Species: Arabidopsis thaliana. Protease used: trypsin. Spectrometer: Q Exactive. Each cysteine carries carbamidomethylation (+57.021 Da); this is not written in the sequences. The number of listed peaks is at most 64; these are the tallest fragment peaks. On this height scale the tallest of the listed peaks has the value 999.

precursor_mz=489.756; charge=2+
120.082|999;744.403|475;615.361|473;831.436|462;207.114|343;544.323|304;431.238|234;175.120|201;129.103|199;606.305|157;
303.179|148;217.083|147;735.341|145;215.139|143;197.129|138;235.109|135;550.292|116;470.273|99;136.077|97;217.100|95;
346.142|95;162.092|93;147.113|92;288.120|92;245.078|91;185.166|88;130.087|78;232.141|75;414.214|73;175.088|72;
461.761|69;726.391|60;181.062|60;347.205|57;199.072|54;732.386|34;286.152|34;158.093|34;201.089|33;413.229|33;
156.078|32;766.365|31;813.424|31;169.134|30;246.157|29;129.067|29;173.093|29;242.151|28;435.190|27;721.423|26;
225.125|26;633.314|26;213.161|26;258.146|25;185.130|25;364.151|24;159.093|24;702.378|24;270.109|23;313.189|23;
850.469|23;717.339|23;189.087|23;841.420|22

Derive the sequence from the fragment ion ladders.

A neutral mass of 977.497 Da follows from the precursor at m/z 489.756 with charge 2+.

Here is the y series, read from the C-terminus and starting from water plus a proton (19.018):
y1 175.120: +156.102 = R
y2 232.141: +57.021 = G
y3 303.179: +71.038 = A
y4 431.238: +128.059 = Q
y5 544.323: +113.085 = L/I
y6 615.361: +71.038 = A
y7 744.403: +129.042 = E
y8 831.436: +87.033 = S
Taking the last y ion from MH+ leaves 147.07 = F

b series, N-terminal end first, starting from the mass of a proton (1.007):
b2 235.109: +234.102 = a gap consistent with A + Y, or F + S, or H + P
b3 364.151: +129.042 = E
b4 435.190: +71.039 = A

Assigned peptide FSEALQAGR, theoretical mass 977.493 Da. These steps cannot tell L from I.

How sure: confident, 99%
Explained peaks: 120.082 is immonium F; 744.403 is y(7); 615.361 is y(6); 831.436 is y(8); 207.114 is a(2); 544.323 is y(5); 431.238 is y(4); 175.120 is y(1); 303.179 is y(3); 217.083 is int SE; 235.109 is b(2); 217.100 is b(2)-H2O; 346.142 is b(3)-H2O; 288.120 is int SEA; 232.141 is y(2); 414.214 is y(4)-NH3; 726.391 is y(7)-H2O; 199.072 is int SE-H2O; 286.152 is y(3)-NH3; 158.093 is y(1)-NH3; 201.089 is int EA; 413.229 is y(4)-H2O; 813.424 is y(8)-H2O; 129.067 is int AG; 173.093 is int EA-CO; 242.151 is int LQ; 435.190 is b(4); 185.130 is int AL; 364.151 is b(3); 270.109 is int SEA-H2O; 313.189 is int ALQ; 189.087 is int SE-CO